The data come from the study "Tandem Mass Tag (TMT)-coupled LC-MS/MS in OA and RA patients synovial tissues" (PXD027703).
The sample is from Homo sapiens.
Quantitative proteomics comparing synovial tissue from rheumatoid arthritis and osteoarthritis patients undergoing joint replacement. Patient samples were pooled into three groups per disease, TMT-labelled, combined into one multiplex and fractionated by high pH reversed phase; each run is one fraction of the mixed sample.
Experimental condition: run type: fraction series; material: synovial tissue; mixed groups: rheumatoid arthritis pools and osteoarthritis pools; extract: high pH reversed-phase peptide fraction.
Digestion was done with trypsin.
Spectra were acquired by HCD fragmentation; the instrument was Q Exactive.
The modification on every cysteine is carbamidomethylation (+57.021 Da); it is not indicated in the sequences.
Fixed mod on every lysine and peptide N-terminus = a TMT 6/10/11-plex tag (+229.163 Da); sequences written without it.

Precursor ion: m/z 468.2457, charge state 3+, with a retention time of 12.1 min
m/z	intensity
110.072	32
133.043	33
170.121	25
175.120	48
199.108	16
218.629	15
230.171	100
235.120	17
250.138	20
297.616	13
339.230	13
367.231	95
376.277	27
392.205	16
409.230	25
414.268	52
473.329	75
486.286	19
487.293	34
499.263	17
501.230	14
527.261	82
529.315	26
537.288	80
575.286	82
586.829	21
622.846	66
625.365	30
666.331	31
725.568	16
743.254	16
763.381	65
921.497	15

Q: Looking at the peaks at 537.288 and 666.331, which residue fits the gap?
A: The gap comes to 129.043. The residue that fits is glutamate (E), residue mass 129.043.

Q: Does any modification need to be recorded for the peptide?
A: Modifications to report: none.

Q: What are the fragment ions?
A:
175.12  y1
409.23  y3
537.29  y5
666.33  y6
763.38  y7
367.23  b1
527.26  b2
392.21  y3-NH3
339.23  a1
499.26  a2
235.12  int. PH
110.07  immonium H
133.04  immonium C(cam)
230.17  whole tag

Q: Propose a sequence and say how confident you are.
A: HCLPEGAPHR 99%